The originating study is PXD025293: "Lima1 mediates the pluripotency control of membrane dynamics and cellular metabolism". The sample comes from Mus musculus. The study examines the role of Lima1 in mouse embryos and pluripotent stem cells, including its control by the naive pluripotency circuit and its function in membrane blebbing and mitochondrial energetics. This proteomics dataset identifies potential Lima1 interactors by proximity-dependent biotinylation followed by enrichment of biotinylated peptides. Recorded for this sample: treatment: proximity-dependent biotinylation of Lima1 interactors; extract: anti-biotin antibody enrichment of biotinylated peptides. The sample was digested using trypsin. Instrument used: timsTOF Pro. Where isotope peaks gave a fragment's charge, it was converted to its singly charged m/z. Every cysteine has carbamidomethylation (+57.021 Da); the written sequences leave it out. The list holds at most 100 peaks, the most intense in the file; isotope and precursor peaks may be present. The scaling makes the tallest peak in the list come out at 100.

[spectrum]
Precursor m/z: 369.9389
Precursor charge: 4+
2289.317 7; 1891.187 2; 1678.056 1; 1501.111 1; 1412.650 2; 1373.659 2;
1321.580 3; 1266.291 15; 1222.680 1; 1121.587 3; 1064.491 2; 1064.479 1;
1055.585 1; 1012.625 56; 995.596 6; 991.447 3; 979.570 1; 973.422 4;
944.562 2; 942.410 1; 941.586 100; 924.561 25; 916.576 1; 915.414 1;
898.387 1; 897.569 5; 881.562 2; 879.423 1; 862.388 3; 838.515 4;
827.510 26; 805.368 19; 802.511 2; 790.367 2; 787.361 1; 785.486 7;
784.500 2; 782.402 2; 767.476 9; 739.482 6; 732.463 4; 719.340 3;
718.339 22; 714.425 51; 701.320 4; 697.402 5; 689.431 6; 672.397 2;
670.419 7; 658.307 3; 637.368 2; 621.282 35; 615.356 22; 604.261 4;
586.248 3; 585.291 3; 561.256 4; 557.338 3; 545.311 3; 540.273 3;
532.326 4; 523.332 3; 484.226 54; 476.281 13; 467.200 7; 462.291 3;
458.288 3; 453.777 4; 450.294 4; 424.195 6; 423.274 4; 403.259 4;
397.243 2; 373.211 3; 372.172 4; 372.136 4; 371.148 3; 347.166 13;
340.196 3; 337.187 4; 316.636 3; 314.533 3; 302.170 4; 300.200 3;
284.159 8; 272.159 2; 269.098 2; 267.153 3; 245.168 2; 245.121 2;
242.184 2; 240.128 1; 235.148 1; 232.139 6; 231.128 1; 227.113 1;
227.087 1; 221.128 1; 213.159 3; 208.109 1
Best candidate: ITSLAWSPHHDGR
Reliability: confident, 99%
Also possible: -
Modified residues: none
Theoretical neutral mass: 1475.7270 Da
Error: -0.3 ppm
Share of listed intensity explained: 26%
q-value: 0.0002
Protein match: Gem-associated protein 5 (Gemin5, Q8BX17)
Species: Mus musculus
Neutral mass: 1475.726 Da
Residues whose order the peaks leave open: I1-S3, L4-A5, G12-R13
Assigned peaks: 484.226 y4, 621.282 y5, 718.339 y6, 805.368 y7, 347.166 y3, 284.159 b3-H2O, 467.200 y4-NH3, 232.139 y2, 604.261 y5-NH3, 302.170 b3, 991.447 y8, 719.340 y6 M+1, 397.243 b4-H2O, 272.159 SLA internal, 787.361 y7-H2O